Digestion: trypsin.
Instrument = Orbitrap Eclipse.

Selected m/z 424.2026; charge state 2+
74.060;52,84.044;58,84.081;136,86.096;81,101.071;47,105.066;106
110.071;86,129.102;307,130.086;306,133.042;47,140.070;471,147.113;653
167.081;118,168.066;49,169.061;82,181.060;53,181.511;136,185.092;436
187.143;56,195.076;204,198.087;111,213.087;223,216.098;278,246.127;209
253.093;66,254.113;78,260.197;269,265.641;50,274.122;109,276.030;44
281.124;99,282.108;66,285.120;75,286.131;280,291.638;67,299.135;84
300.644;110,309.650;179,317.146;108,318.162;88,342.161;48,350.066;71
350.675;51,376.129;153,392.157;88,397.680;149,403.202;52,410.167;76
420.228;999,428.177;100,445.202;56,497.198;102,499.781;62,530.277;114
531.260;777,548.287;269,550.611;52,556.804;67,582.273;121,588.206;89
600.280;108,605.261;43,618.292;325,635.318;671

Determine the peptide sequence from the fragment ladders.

With m/z 424.2026 and charge 2+, the precursor has a neutral mass of 846.391 Da.

y ladder (C-terminus first), start = water + proton (19.018):
y1 147.113: +128.095 = K
y2 260.197: +113.084 = L/I
y3 420.228: +160.031 = C(+57.02)
y4 548.287: +128.059 = Q
y5 635.318: +87.031 = S
From the end of the y ladder to the whole peptide (MH+): 212.08 = tentatively D + P, order unknown

We read the b series from the N-terminus, starting from a proton (1.007):
b2 213.087: +212.080 = tentatively D + P, order unknown
b4 428.177: +215.090 = tentatively N + T, or Q + S, order unknown
b5 588.206: +160.029 = C(+57.02)
The gap from the last b ion to the whole peptide (MH+, less water) is 241.18, which corresponds to tentatively K + L/I, order unknown

Reading, N- to C-terminus: <gap 212.080>SQC[+57.0215]LK (unresolved stretches are given as masses). Each L may be isoleucine.

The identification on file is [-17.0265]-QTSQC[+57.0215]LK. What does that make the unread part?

212.080: [-17.0265]-QT, 212.080 by calculation
Whole peptide: calculated 846.391 Da, measured 846.391.

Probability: 0.99
Matched peaks: 74.060 -> imm. T | 84.044 -> a1+ | 84.081 -> imm. K-NH3 | 86.096 -> imm. L/I | 101.071 -> imm. Q | 129.102 -> y1-H2O+ | 130.086 -> y1-NH3+ | 133.042 -> imm. C(cam) | 147.113 -> y1+ | 185.092 -> a2+ | 195.076 -> b2-H2O+ | 198.087 -> int SQ-H2O | 213.087 -> b2+ | 216.098 -> int SQ | 246.127 -> int C[+57.0215]L-CO | 260.197 -> y2+ | 274.122 -> int C[+57.0215]L | 282.108 -> b3-H2O+ | 299.135 -> int TSQ-H2O | 309.650 -> y5-NH3++ | 317.146 -> int TSQ | 318.162 -> y5++ | 376.129 -> int SQC[+57.0215] | 403.202 -> y3-NH3+ | 410.167 -> b4-H2O+ | 420.228 -> y3+ | 428.177 -> b4+ | 530.277 -> y4-H2O+ | 531.260 -> y4-NH3+ | 548.287 -> y4+ | 588.206 -> b5+ | 618.292 -> y5-NH3+ | 635.318 -> y5+